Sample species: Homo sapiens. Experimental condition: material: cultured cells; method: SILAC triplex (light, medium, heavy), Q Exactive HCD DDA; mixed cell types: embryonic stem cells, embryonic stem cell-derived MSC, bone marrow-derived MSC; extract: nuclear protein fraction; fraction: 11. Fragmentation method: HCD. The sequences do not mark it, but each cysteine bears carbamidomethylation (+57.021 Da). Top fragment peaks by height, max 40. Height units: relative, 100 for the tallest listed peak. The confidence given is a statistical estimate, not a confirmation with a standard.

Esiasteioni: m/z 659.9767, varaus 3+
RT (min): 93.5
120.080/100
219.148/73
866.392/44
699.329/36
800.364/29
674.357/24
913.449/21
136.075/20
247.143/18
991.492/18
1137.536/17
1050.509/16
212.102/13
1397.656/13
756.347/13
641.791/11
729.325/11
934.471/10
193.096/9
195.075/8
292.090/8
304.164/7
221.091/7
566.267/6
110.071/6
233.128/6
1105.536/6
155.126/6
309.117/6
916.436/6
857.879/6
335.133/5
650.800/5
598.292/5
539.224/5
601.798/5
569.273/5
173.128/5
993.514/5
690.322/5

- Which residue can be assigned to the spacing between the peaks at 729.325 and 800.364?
  Measured gap 71.039 versus residue mass 71.037: a match to alanine (A).

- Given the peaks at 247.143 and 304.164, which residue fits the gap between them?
  The gap equals 57.021 and corresponds to glycine (G), which has a residue mass of 57.021.

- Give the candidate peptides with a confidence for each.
  * FVGYNPYSHLAYNNYR (0.99)

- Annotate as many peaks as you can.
  120.08 = imm F, 219.15 = a(2), 866.39 = y(14)²⁺, 699.33 = y(11)²⁺, 800.36 = y(6), 913.45 = y(7), 136.08 = imm Y, 247.14 = b(2), 1137.54 = y(9), 1050.51 = y(8), 212.10 = NP internal, 1397.66 = y(11), 756.35 = y(12)²⁺, 641.79 = y(10)-H2O²⁺, 729.33 = y(5), 193.10 = GY-CO internal, 304.16 = b(3), 221.09 = GY internal, 566.27 = y(4), 110.07 = imm H, 857.88 = y(14)-NH3²⁺, 335.13 = GYN internal, 650.80 = y(10)²⁺, 598.29 = PYSHL internal, 569.27 = y(9)²⁺, 690.32 = y(11)-H2O²⁺

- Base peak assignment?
  The peak at m/z 120.080 is imm F: the immonium ion of phenylalanine.

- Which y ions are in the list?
  y4, y5, y6, y7, y8, y9, y10, y11, y12 and y14.

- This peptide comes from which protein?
  SWI/SNF-related matrix-associated actin-dependent regulator of chromatin subfamily E member 1 (SMARCE1, Q969G3), residues 25 to 40.

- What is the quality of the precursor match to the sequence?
  The m/z should be 659.9796 in theory, so the error is -4.4 ppm.